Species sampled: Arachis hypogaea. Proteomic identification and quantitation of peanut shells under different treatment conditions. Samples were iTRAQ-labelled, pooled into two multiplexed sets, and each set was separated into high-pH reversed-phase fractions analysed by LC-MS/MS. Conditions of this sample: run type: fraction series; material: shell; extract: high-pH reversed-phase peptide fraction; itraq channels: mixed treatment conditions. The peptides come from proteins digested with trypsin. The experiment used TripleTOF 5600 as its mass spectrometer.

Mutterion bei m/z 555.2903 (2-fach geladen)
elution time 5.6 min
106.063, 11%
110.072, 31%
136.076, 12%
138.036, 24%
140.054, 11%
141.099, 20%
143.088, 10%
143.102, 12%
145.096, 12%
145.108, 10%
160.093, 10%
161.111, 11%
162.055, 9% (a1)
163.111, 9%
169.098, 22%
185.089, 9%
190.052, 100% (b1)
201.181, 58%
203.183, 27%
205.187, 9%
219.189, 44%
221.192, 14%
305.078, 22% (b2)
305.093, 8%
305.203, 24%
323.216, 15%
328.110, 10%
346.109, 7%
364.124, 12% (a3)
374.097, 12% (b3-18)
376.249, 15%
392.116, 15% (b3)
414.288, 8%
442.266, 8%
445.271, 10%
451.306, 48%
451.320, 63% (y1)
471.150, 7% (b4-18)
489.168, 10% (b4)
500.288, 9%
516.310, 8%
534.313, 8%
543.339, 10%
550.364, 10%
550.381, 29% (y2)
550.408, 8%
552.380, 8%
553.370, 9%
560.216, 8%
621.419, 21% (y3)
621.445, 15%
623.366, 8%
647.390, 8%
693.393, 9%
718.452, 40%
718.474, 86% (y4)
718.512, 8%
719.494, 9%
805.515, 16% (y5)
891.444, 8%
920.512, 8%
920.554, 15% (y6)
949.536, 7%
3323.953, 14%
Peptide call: (+42.01)-M(+15.99)DSPAVK(+304.21) (99%)
Monoisotopic mass: 1108.5741 Da
Error: -7.3 ppm
Matched intensity: 36%
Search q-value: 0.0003
Observed mass: 1108.566 Da